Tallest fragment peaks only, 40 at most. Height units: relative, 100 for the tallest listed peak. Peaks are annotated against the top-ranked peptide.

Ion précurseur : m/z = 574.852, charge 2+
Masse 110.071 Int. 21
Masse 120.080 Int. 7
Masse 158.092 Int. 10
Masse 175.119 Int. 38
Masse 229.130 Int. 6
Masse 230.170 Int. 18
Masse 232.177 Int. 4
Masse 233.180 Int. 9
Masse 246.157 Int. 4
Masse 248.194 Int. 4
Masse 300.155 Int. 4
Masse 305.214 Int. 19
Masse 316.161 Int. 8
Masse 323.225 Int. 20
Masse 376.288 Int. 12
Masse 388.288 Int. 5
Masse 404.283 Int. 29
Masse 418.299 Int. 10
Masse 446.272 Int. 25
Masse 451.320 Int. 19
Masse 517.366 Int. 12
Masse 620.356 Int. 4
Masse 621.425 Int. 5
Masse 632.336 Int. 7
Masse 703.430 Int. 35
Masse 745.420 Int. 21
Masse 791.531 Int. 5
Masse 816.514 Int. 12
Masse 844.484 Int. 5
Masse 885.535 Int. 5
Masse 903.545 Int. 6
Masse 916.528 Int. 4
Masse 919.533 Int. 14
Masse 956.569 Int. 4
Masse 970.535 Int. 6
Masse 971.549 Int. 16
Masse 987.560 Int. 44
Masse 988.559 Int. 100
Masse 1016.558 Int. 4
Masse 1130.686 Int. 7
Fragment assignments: y1+ (175.119); b4+ (703.430); b1+ (404.283); y4+ (446.272); y7+ (745.420); whole tag (305.214); b5+ (816.514); a1+ (376.288); b2+ (517.366); y1-NH3+ (158.092); y3-NH3+ (316.161); y6+ (632.336); y2-NH3+ (229.130); b6+ (903.545); b6-H2O+ (885.535); internal LGE (300.155); b7-H2O+ (956.569); y2+ (246.157)
Proposed peptides:
1. (tmtpro)-VLGELSAR [confident, 99%]
Elemental formula: C44[13C]7H90N12[15N]2O15 | Monoisotopic mass: 1147.6886 Da | Share of listed intensity explained: 44% | Organism: Mus musculus | Measured neutral mass: 1147.689 Da | Order taken from the database: G3-E4

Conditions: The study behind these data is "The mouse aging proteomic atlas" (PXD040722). The sample material stems from Mus musculus. Digestion protease: trypsin. Recorded on Orbitrap Fusion Lumos.